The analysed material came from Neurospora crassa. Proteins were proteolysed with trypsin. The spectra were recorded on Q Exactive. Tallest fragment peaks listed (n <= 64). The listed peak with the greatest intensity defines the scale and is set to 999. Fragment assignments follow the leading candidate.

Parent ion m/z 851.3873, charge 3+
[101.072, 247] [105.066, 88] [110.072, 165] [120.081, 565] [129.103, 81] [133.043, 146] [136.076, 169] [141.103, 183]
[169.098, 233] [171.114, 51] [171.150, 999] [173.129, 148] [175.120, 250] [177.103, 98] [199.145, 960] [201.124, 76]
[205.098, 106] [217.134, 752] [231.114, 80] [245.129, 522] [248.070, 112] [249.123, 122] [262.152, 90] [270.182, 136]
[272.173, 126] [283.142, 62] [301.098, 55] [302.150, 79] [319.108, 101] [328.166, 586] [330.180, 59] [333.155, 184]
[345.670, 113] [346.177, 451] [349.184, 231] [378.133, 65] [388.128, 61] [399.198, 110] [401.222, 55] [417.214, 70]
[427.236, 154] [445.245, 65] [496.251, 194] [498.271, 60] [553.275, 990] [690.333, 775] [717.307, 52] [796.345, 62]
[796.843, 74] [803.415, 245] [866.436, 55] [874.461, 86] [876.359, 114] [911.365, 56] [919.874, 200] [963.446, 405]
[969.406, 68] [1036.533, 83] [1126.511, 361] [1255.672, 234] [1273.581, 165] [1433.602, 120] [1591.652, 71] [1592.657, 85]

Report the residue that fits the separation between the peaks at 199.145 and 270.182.
With a residue mass of 71.037, alanine (A) matches the gap of 71.037.

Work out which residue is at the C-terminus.
Arginine (R)

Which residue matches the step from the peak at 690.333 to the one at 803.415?
The two peaks differ by 113.082; this matches leucine or isoleucine (L/I), residue mass 113.084.

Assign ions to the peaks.
175.120  y1 +R
262.152  y2 +S
349.184  y3 +S
496.251  y4 +F
553.275  y5 +G
690.333  y6 +H
345.670  y6^2
803.415  y7 +L
963.446  y8 +C(+57.02)
1126.511  y9 +Y
1273.581  y10 +F
1433.602  y11 +C(+57.02)
717.307  y11^2
796.345  y13^2 +GT
876.359  y14^2 +C(+57.02)
919.874  y15^2 +S
969.406  y16^2 +V
199.145  b2 +VV
270.182  b3 +A
245.129  y2-NH3
911.365  y15-NH3^2
171.150  a2
141.103  int. AP-CO
169.098  int. AP
171.114  int. VA
173.129  int. TV-CO
177.103  int. GF-CO
201.124  int. TV
205.098  int. GF
231.114  int. FT-H2O
248.070  int. SC(+57.02)
249.123  int. FT
301.098  int. C(+57.02)GT-H2O
319.108  int. C(+57.02)GT
328.166  int. PFT-H2O
346.177  int. PFT
417.214  int. APFT
445.245  int. PFTV
110.072  H immonium
120.081  F immonium
133.043  C(cam) immonium
136.076  Y immonium
796.843  y13^2 iso1

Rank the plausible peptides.
VVAPFTVSC(+57.02)GTC(+57.02)FYC(+57.02)LHGFSSR
Assignment confidence: 0.99

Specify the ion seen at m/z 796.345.
Ion y13^2 is the peak at m/z 796.345: the last 13 residues (GTCFYCLHGFSSR), charge 2+.